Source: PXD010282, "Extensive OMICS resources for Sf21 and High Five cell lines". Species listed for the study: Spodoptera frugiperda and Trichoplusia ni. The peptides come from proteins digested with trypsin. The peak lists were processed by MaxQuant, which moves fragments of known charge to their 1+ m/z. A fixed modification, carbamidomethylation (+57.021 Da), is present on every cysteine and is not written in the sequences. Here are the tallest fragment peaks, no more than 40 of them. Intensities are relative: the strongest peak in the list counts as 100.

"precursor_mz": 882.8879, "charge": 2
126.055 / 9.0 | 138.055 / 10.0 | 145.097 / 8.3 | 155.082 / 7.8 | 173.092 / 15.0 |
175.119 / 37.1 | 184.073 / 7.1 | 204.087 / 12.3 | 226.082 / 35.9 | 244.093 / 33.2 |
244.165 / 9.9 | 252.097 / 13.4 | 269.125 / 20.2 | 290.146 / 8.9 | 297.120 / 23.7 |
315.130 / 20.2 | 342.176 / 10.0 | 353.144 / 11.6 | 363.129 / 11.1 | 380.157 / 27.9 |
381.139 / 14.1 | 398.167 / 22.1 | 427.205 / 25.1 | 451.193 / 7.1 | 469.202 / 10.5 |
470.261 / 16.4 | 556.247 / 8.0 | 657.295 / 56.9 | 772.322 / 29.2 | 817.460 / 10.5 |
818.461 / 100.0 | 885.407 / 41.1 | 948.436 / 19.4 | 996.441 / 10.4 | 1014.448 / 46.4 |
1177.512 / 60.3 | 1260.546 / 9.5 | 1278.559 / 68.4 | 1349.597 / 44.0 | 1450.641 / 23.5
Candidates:
1. ENATATYELDTEHDR (99%)
PTMs: none
Chemical formula: C72H109N21O31
Theoretical neutral mass: 1763.7598 Da
Explained intensity: 68%
Cleavages seen: 13 of 14
Observed mass: 1763.761 Da
Residues whose order the peaks leave open: E1-N2
Annotated peaks: {"145.10": "int AT-CO", "155.08": "int AT-H2O", "173.09": "int AT", "175.12": "y1", "226.08": "b2-H2O", "244.09": "b2", "290.15": "y2", "297.12": "b3-H2O", "315.13": "b3", "398.17": "b4-H2O", "427.21": "y3", "469.20": "b5-H2O", "556.25": "y4", "657.30": "y5", "772.32": "y6", "885.41": "y7", "996.44": "y8-H2O", "1014.45": "y8", "1177.51": "y9", "1260.55": "y10-H2O", "1278.56": "y10", "1349.60": "y11", "1450.64": "y12"}